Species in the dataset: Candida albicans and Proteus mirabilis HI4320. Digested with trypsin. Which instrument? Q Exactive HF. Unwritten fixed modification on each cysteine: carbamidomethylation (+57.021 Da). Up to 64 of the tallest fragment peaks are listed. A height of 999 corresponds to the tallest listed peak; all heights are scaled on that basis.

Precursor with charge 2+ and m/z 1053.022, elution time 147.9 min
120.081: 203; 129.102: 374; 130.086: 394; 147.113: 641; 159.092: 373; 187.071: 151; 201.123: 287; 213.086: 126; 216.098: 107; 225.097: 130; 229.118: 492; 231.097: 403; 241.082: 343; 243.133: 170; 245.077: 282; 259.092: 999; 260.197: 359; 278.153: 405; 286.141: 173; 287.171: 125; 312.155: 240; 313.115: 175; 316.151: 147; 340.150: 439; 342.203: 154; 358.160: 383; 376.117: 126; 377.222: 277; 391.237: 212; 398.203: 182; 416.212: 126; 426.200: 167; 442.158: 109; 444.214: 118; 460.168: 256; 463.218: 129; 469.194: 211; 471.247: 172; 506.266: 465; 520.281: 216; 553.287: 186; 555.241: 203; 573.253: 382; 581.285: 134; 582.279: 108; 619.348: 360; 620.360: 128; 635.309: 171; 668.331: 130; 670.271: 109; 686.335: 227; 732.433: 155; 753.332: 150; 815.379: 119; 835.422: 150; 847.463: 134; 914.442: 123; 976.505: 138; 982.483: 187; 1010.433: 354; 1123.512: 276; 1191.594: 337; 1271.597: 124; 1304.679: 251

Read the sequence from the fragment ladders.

From precursor m/z 1053.022 and charge 2+, the neutral mass comes to 2104.029 Da.

y ladder, starting at 19.018 for water plus a proton, read from the C-terminus:
y1 147.113: +128.095 = K
y2 278.153: +131.040 = M
y3 377.222: +99.069 = V
y4 506.266: +129.044 = E
y5 619.348: +113.082 = L/I
y6 732.433: +113.085 = L/I
y7 847.463: +115.030 = D
y8 976.505: +129.042 = E
y10 1191.594: +215.089 = perhaps N + T, or Q + S (order unknown)
y11 1304.679: +113.085 = L/I
The whole peptide (MH+) lies 800.36 above the last y ion, matching an unread stretch

Stepping through the b ions from the N-terminus, beginning from a proton (1.007):
b2 259.092: +258.085 = maybe E + E
b3 358.160: +99.068 = V
b? 914.442: +556.282 = an unread stretch

Across the two ladders, b 358.160 to the complement of y 1304.679: 443.20 = an unread stretch

What the steps support is [gap 258.085]V[gap 443.20]L[gap 215.089]EDLLEVMK; they leave the rest open. I and L are not distinguished.

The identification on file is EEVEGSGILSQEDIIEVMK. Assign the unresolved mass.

258.085 Da is EE, whose residues add up to 258.085.
443.20 Da is EGSGI, whose residues add up to 443.202.
215.089 Da is SQ, whose residues add up to 215.091.
Whole peptide: calculated 2104.025 Da, measured 2104.029.

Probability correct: 0.99
Peak assignments: b2 259.09, y1 147.11, EV internal 229.12, y4 506.27, b3-H2O 340.15, y2 278.15, a2 231.10, y1-NH3 130.09, b3 358.16, y1-H2O 129.10, y5 619.35, b2-H2O 241.08, y10 1191.59, LS internal 201.12, ED internal 245.08, y3 377.22, SQED internal 460.17, y11 1304.68, b4-H2O 469.19, VEG internal 286.14, EDII internal 471.25, IE internal 243.13, y6 732.43, DII internal 342.20, EG internal 187.07, y8 976.51, y7 847.46, b9 914.44, b7-H2O 670.27, SQ internal 216.10